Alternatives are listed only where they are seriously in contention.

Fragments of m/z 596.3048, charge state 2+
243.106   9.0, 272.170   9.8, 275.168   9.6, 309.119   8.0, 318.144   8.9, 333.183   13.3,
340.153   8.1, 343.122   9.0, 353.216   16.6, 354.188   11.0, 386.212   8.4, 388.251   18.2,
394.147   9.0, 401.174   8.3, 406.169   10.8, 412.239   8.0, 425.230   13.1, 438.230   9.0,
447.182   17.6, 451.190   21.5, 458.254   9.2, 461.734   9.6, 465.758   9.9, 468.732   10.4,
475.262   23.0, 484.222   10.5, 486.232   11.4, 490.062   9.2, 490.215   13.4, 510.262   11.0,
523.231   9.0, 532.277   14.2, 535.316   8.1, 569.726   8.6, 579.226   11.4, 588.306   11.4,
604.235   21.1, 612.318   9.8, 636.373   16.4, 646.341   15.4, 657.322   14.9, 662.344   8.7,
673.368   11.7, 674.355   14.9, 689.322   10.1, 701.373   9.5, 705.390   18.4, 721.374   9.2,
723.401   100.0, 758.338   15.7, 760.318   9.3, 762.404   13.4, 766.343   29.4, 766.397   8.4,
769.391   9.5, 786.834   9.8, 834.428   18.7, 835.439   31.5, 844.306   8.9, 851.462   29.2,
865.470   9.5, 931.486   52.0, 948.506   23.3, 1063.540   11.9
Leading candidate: EGGPQSTFLQK
Confidence: very strong, 99%
Precursor mass error: +1.6 ppm | Explained intensity: 34% | Bonds covered: 7 of 10 | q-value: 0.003 | Neutral mass: 1190.595 Da | Stretches of unproven order: E1-G3, Q10-K11
Identified fragments:
275.17,y2
388.25,y3
535.32,y4
636.37,y5
723.40,y6
851.46,y7
948.51,y8
705.39,y6-18
834.43,y7-17
931.49,y8-17
465.76,y8-18^2
451.19,b5-18

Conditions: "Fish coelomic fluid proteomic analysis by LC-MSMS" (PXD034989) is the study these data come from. Proteins were subjected to digestion with trypsin. The mass spectrometer used for acquisition was timsTOF Pro.